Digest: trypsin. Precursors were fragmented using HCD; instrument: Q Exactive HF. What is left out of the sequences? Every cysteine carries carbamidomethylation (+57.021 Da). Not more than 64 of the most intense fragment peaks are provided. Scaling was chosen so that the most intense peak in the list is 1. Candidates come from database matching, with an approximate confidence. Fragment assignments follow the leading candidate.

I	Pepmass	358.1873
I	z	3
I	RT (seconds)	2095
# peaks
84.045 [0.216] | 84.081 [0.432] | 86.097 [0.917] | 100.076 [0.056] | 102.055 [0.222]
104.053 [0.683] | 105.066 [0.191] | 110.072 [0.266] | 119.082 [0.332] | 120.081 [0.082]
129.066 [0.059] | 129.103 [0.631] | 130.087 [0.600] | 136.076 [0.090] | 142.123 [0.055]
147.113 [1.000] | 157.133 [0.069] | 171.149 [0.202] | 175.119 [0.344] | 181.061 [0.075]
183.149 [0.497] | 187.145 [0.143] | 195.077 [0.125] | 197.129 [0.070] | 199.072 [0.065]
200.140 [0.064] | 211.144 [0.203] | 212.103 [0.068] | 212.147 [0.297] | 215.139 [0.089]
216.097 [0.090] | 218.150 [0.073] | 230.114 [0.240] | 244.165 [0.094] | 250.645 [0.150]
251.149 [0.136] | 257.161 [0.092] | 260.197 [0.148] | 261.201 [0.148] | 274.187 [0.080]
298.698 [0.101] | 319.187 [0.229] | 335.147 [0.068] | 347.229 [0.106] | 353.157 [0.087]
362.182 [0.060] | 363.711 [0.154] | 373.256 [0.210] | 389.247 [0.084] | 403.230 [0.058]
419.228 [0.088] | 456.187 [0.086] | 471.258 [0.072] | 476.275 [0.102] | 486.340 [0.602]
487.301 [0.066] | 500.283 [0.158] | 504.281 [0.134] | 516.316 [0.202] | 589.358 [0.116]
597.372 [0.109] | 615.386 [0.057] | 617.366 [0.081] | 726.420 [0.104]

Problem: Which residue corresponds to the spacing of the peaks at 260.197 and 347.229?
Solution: The separation is 87.032, consistent with serine (S) at residue mass 87.032.

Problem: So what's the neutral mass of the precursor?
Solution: Using (m/z − 1.00728) × 3, the mass is 1071.540 Da.

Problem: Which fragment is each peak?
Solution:
ion	m/z
y_1	147.113
y_2	260.197
y_3	347.229
y_4	476.275
y_5	589.358
y_6	726.420
y_6++	363.711
y_8++	471.258
y_1-H2O	129.103
y_1-NH3	130.087
y_7-NH3++	419.228
int SQH-H2O	335.147
int SQH	353.157
E-H2O immonium	84.045
K-NH3 immonium	84.081
L/I immonium	86.097
E immonium	102.055
M immonium	104.053
H immonium	110.072

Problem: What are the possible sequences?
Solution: MSQHLESLK (confidence 99%)